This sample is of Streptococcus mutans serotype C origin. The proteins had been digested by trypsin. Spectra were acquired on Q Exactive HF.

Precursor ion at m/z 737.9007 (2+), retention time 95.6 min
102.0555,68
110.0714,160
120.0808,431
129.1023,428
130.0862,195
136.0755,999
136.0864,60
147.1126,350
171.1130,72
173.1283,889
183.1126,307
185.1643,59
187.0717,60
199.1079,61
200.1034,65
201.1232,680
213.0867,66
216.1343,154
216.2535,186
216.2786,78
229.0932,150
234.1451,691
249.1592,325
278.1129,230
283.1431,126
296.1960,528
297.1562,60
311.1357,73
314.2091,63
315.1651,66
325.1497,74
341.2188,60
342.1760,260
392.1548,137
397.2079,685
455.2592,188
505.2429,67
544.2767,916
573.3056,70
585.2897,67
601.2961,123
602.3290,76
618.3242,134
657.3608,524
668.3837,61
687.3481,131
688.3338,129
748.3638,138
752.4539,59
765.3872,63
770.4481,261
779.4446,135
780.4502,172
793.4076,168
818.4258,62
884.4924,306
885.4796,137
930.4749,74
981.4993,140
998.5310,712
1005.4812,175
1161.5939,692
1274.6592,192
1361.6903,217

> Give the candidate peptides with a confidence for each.
ISLYNNLLFYSK
Match probability: 99%

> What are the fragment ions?
y1 147.11, y2 234.15, y3 397.21, y4 544.28, y5 657.36, y6 770.45, y7 884.49, y8 998.53, y9 1161.59, b2 201.12, b3 314.21, y1-18 129.10, y1-17 130.09, y2-18 216.13, y8-17 981.50, b2-18 183.11, b3-18 296.20, b5-18 573.31, b6-18 687.35, b6-17 688.33, a2 173.13, internal NN 229.09, internal YN 278.11, internal NLL 341.22, internal NNL 342.18, internal YNN 392.15, internal NNLL 455.26, internal LYNN 505.24, Imm-F 120.08, Imm-Y 136.08